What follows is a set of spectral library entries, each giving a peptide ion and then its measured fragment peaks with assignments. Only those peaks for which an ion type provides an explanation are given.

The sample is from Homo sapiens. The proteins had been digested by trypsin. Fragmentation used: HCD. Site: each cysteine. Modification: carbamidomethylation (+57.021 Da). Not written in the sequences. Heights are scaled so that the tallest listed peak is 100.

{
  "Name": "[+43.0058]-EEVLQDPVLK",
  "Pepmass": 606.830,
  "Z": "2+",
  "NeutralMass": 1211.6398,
  "mzs": [101.071, 102.055, 129.102, 130.086, 145.061, 147.113, 173.056, 197.127, 242.149, 260.196, 302.098, 312.158, 373.171, 401.165, 456.319, 571.349, 699.398, 812.487, 911.547],
  "intensities": [12, 41, 35, 26, 33, 56, 100, 12, 7, 10, 65, 7, 9, 11, 52, 9, 27, 60, 9],
  "ion": ["imm Q", "imm E", "y(1)-H2O", "y(1)-NH3", "a(1)", "y(1)", "b(1)", "PV internal", "LQ internal", "y(2)", "b(2)", "DPV internal", "a(3)", "b(3)", "y(4)", "y(5)", "y(6)", "y(7)", "y(8)"]
}
Chance of being right: 0.90